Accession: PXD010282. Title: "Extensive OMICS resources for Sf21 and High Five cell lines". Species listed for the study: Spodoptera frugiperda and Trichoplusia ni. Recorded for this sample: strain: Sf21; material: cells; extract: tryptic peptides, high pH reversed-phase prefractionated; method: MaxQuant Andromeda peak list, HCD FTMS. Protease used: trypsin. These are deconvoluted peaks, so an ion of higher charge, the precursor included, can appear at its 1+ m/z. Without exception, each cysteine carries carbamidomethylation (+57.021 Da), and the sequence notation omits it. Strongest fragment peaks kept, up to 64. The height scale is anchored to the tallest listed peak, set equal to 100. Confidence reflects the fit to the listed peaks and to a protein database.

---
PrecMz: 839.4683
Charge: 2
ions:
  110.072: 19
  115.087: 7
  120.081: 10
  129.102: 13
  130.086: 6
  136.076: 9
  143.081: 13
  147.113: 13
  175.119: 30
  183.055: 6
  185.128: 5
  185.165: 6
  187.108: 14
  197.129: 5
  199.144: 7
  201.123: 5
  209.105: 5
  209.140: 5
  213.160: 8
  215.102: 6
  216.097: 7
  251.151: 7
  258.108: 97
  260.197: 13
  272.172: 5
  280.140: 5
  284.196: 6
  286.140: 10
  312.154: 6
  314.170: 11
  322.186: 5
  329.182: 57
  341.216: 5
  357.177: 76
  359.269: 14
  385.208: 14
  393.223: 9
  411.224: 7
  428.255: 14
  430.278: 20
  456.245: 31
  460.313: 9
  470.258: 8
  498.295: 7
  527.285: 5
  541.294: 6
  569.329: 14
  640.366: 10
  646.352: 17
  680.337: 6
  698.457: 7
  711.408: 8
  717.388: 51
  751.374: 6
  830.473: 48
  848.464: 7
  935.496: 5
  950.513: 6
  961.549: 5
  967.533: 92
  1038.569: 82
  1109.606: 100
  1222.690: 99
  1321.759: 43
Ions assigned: 175.119 [y1], 430.278 [y4], 646.352 [y6], 717.388 [y7], 830.473 [y8], 967.533 [y9], 1038.569 [y10], 1109.606 [y11], 1222.690 [y12], 1321.759 [y13], 143.081 [b2], 258.108 [b3], 357.177 [b4], 456.245 [b5], 569.329 [b6], 640.366 [b7], 711.408 [b8], 848.464 [b9], 961.549 [b10], 950.513 [y9-NH3], 115.087 [a2], 329.182 [a4], 185.128 [internal LA], 185.165 [internal VL-CO], 187.108 [internal DV-CO], 199.144 [internal VV], 209.105 [internal AH], 213.160 [internal VL], 215.102 [internal DV], 251.151 [internal HL], 280.140 [internal AAH], 284.196 [internal VLA], 286.140 [internal ADV], 314.170 [internal DVV], 322.186 [internal AHL], 385.208 [internal ADVV], 393.223 [internal LAAH], 110.072 [immonium H]
Leading candidate: AADVVLAAHLASEAALR
Assignment confidence: firm
Modified residues: none
Monoisotopic mass: 1676.9210 Da
Matched intensity: 84%
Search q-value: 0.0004
Organism: Spodoptera frugiperda